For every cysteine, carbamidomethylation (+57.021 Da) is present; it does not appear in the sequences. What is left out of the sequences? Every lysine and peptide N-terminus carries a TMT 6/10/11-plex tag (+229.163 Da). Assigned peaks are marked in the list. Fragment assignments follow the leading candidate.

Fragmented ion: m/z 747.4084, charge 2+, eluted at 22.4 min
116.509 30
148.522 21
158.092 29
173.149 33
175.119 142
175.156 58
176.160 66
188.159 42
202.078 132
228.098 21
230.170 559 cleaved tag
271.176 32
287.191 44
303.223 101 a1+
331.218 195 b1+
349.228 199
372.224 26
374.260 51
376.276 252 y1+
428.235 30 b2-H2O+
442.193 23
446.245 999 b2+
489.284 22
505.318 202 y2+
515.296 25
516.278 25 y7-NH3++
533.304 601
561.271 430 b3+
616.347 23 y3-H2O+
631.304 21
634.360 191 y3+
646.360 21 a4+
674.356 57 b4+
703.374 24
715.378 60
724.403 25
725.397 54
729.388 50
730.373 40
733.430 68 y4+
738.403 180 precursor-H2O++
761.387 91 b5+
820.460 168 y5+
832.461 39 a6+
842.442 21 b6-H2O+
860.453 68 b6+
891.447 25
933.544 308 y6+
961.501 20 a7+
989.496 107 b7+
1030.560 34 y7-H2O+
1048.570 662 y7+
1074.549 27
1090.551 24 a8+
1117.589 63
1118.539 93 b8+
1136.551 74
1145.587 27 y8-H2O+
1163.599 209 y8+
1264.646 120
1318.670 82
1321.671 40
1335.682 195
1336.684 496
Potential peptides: {"TN[Deamidated]DISVEEK": "99%"}
Modified residues: deamidation on N2
Calculated mass: 1492.8026 Da
Error: -0.3 ppm
Backbone bonds with an ion: 8 of 8
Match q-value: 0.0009
Residues whose order the peaks leave open: none

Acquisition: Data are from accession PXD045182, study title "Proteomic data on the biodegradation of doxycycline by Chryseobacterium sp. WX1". Organism(s): Chryseobacterium sp. P567. The sample: strain: WX1; material: cells; time: 24 h; medium: doxycycline degradation medium. The digesting enzyme was trypsin. The spectra come from Orbitrap Exploris 480, and fragmentation was by HCD.